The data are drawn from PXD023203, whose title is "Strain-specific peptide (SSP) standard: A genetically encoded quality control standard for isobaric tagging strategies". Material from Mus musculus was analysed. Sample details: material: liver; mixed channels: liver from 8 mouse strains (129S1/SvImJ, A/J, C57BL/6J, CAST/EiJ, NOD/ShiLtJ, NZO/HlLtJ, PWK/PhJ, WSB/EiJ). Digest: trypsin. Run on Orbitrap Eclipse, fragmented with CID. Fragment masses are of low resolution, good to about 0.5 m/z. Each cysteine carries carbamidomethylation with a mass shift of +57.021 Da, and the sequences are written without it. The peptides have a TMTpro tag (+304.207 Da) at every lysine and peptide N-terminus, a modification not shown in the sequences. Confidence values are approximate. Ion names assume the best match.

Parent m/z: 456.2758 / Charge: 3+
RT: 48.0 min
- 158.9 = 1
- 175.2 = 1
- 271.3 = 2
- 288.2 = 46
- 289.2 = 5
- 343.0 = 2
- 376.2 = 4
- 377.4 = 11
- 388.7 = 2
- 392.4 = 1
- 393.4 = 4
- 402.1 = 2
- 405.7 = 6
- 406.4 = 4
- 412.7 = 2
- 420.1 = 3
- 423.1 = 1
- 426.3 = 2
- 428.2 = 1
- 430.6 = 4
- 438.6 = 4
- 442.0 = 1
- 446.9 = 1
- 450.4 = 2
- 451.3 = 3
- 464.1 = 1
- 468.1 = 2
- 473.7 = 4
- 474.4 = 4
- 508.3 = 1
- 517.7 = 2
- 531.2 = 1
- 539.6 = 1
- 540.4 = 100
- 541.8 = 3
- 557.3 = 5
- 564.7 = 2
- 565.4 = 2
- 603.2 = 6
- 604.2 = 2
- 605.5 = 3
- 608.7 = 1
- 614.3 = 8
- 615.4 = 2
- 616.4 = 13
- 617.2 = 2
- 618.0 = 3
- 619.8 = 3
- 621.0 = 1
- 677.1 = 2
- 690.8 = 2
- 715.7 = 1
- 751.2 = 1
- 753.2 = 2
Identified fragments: 288.2: y2, 557.3: y5, 614.3: y6, 376.2: y7(2+), 616.4: b3, 377.4: b4(2+), 405.7: b5(2+), 540.4: b8(2+), 615.4: y6+i, 617.2: b3+i
Putative peptide: LVVHGPGDIR
How sure: 99%
Mods: only the fixed ones
Formula: C55[13C]7H104N16[15N]2O16
Precursor mass error: +0.2 ppm
Matched intensity: 66%
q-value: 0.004
Observed mass: 1365.806 Da
Termini: one end was not made by the enzyme
Order not shown by the fragments: L1-V3, P6-D8, I9-R10